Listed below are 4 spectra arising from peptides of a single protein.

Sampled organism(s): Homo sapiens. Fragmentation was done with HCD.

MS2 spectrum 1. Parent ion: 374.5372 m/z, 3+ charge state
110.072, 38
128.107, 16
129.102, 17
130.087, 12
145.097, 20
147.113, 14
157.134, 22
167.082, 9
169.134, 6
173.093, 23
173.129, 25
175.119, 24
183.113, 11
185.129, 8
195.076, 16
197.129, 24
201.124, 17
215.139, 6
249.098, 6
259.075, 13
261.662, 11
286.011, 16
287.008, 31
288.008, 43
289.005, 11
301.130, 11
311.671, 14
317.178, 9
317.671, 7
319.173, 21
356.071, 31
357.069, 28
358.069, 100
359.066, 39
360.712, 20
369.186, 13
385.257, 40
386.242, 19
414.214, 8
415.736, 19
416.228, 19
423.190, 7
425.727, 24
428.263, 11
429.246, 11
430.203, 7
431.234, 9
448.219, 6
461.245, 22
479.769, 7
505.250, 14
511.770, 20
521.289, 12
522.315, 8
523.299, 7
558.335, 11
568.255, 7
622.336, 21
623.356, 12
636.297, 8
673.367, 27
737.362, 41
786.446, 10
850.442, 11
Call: VTALDTAM(ox)KR
Confidence: 99%
Could also be: none
Ions assigned:
| m/z | ion |
|---|---|
| 173.129 | a2 |
| 175.119 | y1 |
| 183.113 | b2-H2O |
| 201.124 | b2 |
| 311.671 | y5^2+ |
| 369.186 | y6^2+ |
| 425.727 | y7^2+ |
| 429.246 | y8-CH4SO^2+ |
| 461.245 | y8^2+ |
| 479.769 | y9-CH4SO^2+ |
| 511.770 | y9^2+ |
| 521.289 | y4 |
| 558.335 | y5-CH4SO |
| 622.336 | y5 |
| 673.367 | y6-CH4SO |
| 737.362 | y6 |
| 786.446 | y7-CH4SO |
| 850.442 | y7 |

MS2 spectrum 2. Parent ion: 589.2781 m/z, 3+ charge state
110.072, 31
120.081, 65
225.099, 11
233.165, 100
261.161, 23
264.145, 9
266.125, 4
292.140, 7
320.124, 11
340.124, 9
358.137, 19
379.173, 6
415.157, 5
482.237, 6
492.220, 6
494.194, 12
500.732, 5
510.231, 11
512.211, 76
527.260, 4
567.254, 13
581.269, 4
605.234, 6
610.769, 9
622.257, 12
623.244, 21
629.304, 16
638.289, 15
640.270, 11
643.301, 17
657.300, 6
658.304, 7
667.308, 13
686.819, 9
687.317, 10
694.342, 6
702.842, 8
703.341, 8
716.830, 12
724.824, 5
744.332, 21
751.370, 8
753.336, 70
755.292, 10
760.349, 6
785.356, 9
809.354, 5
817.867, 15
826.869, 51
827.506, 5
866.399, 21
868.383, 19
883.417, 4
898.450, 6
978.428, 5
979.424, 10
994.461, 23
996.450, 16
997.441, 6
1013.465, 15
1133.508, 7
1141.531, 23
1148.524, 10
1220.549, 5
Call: IFGDLSHQLDQPGHSD
Confidence: 99%
Could also be: none
Ions assigned:
| m/z | ion |
|---|---|
| 110.072 | imm(H) |
| 120.081 | imm(F) |
| 225.099 | SH internal |
| 233.165 | a2 |
| 261.161 | b2 |
| 266.125 | HQ internal |
| 292.140 | PGH internal |
| 320.124 | FGD internal |
| 340.124 | y3-H2O |
| 358.137 | y3 |
| 379.173 | PGHS internal |
| 415.157 | y4 |
| 512.211 | y5 |
| 567.254 | y10^2+ |
| 610.769 | y11^2+ |
| 622.257 | y6-H2O |
| 623.244 | y6-NH3 |
| 640.270 | y6 |
| 658.304 | y12-H2O^2+ |
| 667.308 | y12^2+ |
| 724.824 | y13^2+ |
| 744.332 | y14-H2O^2+ |
| 753.336 | y14^2+ |
| 755.292 | y7 |
| 817.867 | y15-H2O^2+ |
| 826.869 | y15^2+ |
| 868.383 | y8 |
| 883.417 | precursor^2+ |
| 898.450 | b8 |
| 978.428 | y9-H2O |
| 979.424 | y9-NH3 |
| 996.450 | y9 |
| 1133.508 | y10 |

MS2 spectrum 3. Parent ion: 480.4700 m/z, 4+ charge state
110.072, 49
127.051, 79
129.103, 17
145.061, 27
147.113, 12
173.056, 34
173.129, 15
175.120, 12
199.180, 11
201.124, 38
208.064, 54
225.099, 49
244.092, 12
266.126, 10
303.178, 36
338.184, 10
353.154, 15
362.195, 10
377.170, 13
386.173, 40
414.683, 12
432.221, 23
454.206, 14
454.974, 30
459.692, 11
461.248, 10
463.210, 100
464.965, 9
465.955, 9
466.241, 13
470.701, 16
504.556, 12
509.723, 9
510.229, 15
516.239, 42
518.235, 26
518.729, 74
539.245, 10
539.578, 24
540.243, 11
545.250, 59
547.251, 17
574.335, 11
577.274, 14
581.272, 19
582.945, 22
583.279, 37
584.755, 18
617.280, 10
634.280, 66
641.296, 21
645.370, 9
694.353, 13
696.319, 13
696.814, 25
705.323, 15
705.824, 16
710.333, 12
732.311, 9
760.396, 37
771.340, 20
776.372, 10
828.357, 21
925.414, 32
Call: GDLSHQLDQPGHSDEQR
Confidence: 90%
Could also be: none
Ions assigned:
| m/z | ion |
|---|---|
| 110.072 | imm(H) |
| 145.061 | a2 |
| 173.056 | b2 |
| 173.129 | LS-CO internal |
| 175.120 | y1 |
| 201.124 | LS internal |
| 225.099 | SH internal |
| 244.092 | DQ internal |
| 266.126 | HQ internal |
| 303.178 | y2 |
| 338.184 | LSH internal |
| 377.170 | y6-H2O^2+ |
| 386.173 | y6^2+ |
| 414.683 | y7^2+ |
| 432.221 | y3 |
| 454.206 | y8-H2O^2+ |
| 463.210 | y8^2+ |
| 466.241 | LSHQ internal |
| 510.229 | b5 |
| 516.239 | y13^3+ |
| 518.235 | y9-H2O^2+ |
| 518.729 | y9-NH3^2+ |
| 545.250 | y14^3+ |
| 547.251 | y4 |
| 582.945 | y15^3+ |
| 583.279 | y15^3+ M+1 |
| 584.755 | y10^2+ |
| 634.280 | y5 |
| 641.296 | y11^2+ |
| 696.319 | y12-H2O^2+ |
| 696.814 | y12-NH3^2+ |
| 705.323 | y12^2+ |
| 705.824 | y12^2+ M+1 |
| 771.340 | y6 |
| 828.357 | y7 |
| 925.414 | y8 |

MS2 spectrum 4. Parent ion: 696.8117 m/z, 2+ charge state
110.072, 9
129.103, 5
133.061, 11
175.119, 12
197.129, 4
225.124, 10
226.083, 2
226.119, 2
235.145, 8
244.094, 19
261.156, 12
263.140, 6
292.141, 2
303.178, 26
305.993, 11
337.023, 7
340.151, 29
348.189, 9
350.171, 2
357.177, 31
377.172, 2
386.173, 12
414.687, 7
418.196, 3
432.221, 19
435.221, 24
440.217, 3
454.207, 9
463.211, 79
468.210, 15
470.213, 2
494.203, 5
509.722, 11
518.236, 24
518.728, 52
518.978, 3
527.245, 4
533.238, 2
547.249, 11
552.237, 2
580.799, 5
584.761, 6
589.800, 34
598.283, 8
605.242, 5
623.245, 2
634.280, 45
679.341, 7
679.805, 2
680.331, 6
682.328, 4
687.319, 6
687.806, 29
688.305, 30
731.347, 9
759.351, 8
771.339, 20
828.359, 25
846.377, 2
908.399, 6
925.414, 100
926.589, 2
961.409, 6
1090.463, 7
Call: (pyro)-QLDQPGHSDEQR
Confidence: 99%
Could also be: none
Ions assigned:
| m/z | ion |
|---|---|
| 110.072 | imm(H) |
| 175.119 | y1 |
| 197.129 | a2 |
| 225.124 | b2 |
| 226.119 | QP internal |
| 244.094 | DQ internal |
| 292.141 | PGH internal |
| 303.178 | y2 |
| 340.151 | b3 |
| 357.177 | LDQ internal |
| 377.172 | y6-H2O^2+ |
| 386.173 | y6^2+ |
| 414.687 | y7^2+ |
| 432.221 | y3 |
| 440.217 | a4 |
| 454.207 | y8-H2O^2+ |
| 463.211 | y8^2+ |
| 468.210 | b4 |
| 494.203 | PGHSD internal |
| 518.236 | y9-H2O^2+ |
| 518.728 | y9-NH3^2+ |
| 527.245 | y9^2+ |
| 547.249 | y4 |
| 623.245 | PGHSDE internal |
| 634.280 | y5 |
| 687.806 | precursor-H2O^2+ |
| 688.305 | precursor-NH3^2+ |
| 731.347 | a7 |
| 759.351 | b7 |
| 771.339 | y6 |
| 828.359 | y7 |
| 846.377 | b8 |
| 925.414 | y8 |
| 961.409 | b9 |

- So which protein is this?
  Bridging integrator 3 (BIN3, Q9NQY0).

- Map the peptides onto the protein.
  VTALDTAMKR (82-91), IFGDLSHQLDQPGHSD (215-230), GDLSHQLDQPGHSDEQR (217-233), QLDQPGHSDEQR (222-233).

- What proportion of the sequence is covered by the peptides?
  Together they cover 29 out of 253 residues (11%).